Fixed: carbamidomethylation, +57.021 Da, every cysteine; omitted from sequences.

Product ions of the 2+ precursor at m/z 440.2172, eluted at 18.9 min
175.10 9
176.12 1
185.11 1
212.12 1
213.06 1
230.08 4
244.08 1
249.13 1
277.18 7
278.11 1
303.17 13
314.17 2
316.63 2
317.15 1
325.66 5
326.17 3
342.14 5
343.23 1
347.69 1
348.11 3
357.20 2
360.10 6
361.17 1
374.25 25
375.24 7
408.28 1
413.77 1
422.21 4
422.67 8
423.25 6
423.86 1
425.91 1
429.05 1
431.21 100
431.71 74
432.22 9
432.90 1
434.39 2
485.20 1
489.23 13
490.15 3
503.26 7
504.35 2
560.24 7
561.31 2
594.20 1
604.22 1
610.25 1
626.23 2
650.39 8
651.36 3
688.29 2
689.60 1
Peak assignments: prec-18(2+) 431.21 | y3 374.25 | y2 303.17 | b4-17 489.23 | y1 175.10 | y5 650.39 | y4 503.26 | b5-17 560.24 | y3+i 375.24 | b3-17 360.10 | y5(2+) 325.66 | b2 230.08 | b4-17+i 490.15 | y5+i 651.36 | y3-17 357.20 | y4+i 504.35 | b6-17 688.29 | b5-17+i 561.31 | b3-17+i 361.17
Putative peptide: QTFEAQR
Probability correct: 0.99
PTMs: none | Elemental formula: C37H58N12O13 | Calculated mass: 878.4246 Da | Error: -5.4 ppm | Bond coverage: 5 of 6 | Organism: Prymnesium parvum | Neutral mass: 878.420 Da | Order taken from the database: Q1-T2

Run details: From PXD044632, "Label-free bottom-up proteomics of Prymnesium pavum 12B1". Source organism: Prymnesium parvum. Recorded for this sample: strain: 12B1; material: lyophilized cell pellet; extract: tryptic peptides (urea/SDS lysate). Protein digestion was performed with trypsin. The instrument was Orbitrap Fusion, and the fragmentation method was CID. The fragment scans are low resolution (about ±0.5 m/z).